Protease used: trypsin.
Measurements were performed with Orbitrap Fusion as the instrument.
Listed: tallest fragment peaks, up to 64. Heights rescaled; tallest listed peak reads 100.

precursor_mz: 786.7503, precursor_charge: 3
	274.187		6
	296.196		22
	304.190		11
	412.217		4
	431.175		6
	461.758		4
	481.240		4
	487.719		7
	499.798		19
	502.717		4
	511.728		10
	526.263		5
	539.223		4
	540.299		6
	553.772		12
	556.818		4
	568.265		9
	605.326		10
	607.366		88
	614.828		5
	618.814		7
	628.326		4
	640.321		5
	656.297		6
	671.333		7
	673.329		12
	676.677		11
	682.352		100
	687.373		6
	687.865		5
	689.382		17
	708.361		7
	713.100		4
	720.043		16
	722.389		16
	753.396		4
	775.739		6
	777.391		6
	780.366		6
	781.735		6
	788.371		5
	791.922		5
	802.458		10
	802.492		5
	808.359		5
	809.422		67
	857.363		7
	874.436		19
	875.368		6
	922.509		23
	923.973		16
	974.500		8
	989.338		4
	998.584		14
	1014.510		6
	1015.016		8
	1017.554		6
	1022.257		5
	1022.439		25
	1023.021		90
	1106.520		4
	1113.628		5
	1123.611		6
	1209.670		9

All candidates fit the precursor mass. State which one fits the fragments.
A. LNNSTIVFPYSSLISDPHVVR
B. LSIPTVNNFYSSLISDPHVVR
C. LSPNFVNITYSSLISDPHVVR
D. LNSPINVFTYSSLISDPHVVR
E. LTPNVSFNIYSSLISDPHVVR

Chosen: B (LSIPTVNNFYSSLISDPHVVR). Matched b and y ions stand at 9 for A, 13 for B, 10 for C, 10 for D and 9 for E.

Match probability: 99%
Fragment matches: [(682.352, "y18+++"), (1023.021, "y18++"), (607.366, "y5"), (809.422, "y7"), (922.509, "y8"), (296.196, "b3-H2O"), (874.436, "y15++"), (923.973, "y16++"), (720.043, "y19+++"), (722.389, "y6"), (673.329, "PTVNNF internal"), (304.190, "y5++"), (605.326, "y11++"), (1209.670, "y11"), (1015.016, "y18-NH3++ iso1"), (974.500, "y17++"), (274.187, "y2"), (1014.510, "y18-NH3++"), (526.263, "PTVNN internal"), (412.217, "PTVN internal"), (461.758, "y8++"), (539.223, "NNFY internal")]
Further peaks fit a co-eluting peptide: MNHYETVFILNPVLSEVQVK, charge 3, m/z 787.41; its peaks: y6 689.382, b7 875.368, y9 998.584, b8 1022.439